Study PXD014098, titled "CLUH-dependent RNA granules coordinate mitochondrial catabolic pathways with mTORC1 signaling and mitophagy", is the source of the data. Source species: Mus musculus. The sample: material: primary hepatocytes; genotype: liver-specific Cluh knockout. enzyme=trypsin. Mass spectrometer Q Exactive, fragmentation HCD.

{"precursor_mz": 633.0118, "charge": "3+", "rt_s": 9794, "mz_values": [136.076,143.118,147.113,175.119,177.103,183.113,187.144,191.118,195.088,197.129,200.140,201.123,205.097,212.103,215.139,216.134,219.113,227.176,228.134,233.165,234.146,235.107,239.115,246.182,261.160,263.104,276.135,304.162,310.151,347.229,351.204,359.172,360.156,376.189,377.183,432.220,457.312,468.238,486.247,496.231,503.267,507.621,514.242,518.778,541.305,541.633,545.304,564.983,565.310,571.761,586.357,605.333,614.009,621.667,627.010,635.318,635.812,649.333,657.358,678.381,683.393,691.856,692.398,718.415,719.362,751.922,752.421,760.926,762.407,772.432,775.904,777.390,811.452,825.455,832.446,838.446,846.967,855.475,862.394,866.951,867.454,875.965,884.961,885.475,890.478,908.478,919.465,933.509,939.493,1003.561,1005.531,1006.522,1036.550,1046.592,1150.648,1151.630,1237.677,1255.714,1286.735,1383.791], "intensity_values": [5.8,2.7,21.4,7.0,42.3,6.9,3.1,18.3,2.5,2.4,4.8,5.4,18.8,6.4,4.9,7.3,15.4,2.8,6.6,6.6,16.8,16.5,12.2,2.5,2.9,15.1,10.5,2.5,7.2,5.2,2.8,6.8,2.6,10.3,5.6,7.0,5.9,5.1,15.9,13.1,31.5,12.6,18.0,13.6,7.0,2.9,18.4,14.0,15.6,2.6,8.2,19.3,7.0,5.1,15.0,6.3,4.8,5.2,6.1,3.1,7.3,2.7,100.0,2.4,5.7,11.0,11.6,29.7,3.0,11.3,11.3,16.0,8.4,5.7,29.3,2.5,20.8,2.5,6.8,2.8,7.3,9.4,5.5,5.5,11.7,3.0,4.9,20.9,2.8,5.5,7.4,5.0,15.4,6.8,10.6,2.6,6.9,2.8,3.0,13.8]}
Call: GFATHPDEELLRALLSK
Confidence in the match: confident, 99%
Elemental formula: C85H137N23O26 | Theoretical neutral mass: 1896.0105 Da | Error: +1.6 ppm | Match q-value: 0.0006 | Source protein: Microsomal triglyceride transfer protein large subunit (Mttp, O08601) | Location: 398-414 | Protein's organism: Mus musculus | Peptide ends: one end was not made by the enzyme
Marked peaks:
ion	m/z
y12^2	692.40
a2	177.10
y13^2	760.93
b15^2	832.45
y1	147.11
y15^2	846.97
b2	205.10
FA-28 internal	191.12
b5	514.24
y2	234.15
a5	486.25
FA internal	219.11
p-18^3	627.01
y15^3	564.98
y12	1383.79
b5-18	496.23
TH internal	239.12
y13-17^2	752.42
b14^2	775.90
y13-18^2	751.92
b3	276.14
b16^2	875.97
y14^2	811.45
y10^2	586.36
y2-18	216.13
b16-17^2	867.45
y12-18^2	683.39
ATH internal	310.15
y14^3	541.31
y16^3	614.01
LS-18 internal	183.11
b4-18	359.17
y8^2	457.31
b13^2	719.36
b4	377.18
LS internal	201.12
y3	347.23
y11	1286.74
b16-18^2	866.95
LL internal	227.18